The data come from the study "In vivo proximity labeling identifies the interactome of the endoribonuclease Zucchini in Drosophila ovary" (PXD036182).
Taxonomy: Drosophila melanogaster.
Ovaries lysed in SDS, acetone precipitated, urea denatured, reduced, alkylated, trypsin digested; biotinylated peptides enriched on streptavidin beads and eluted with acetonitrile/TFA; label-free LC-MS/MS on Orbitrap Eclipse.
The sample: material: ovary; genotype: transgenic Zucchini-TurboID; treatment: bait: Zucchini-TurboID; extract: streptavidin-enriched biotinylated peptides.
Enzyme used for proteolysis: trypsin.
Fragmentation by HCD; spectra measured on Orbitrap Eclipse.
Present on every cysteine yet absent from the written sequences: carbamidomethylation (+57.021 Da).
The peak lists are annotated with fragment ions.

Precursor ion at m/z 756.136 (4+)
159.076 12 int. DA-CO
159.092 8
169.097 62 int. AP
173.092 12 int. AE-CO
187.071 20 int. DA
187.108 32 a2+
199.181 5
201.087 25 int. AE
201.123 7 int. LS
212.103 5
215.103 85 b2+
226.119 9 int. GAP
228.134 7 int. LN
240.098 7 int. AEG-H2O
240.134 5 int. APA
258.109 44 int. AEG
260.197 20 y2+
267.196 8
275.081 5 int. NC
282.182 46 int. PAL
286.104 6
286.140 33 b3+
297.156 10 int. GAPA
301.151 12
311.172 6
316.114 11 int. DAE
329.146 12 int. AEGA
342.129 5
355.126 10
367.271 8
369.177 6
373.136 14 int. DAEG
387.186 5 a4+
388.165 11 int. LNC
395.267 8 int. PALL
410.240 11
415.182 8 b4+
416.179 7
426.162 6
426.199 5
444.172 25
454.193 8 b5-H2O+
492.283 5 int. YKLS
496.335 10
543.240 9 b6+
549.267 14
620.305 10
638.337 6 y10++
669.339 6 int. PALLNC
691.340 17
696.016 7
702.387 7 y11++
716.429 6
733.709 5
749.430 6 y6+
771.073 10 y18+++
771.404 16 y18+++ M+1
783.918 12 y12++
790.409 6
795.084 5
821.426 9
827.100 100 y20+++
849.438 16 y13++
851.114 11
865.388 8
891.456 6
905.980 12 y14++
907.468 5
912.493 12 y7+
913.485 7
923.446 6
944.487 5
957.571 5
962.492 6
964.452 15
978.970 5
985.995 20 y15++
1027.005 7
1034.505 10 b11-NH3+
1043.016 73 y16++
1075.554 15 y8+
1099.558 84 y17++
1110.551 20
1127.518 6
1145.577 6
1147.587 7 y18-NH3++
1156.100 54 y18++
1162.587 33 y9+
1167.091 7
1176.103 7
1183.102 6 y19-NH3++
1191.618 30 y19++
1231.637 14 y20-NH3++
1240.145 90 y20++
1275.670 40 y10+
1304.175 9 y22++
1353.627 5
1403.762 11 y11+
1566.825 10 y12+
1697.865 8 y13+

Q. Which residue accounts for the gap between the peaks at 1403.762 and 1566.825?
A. Here the gap is 163.063, a match for tyrosine (Y) with its residue mass of 163.063.

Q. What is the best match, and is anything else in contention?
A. VDAEGAPALLNCLMYKLSYYRFGELK
Estimated confidence: 0.99

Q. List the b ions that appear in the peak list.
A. b2, b3, b4 and b6.

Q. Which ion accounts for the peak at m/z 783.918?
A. It is y12++ at m/z 783.918: the last 12 residues (YKLSYYRFGELK), charge 2+.

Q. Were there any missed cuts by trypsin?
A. The count is 2, after K16 and R21.

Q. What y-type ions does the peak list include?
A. y2, y6, y7, y8, y9, y10, y11, y12, y13, y14, y15, y16, y17, y18, y19, y20 and y22.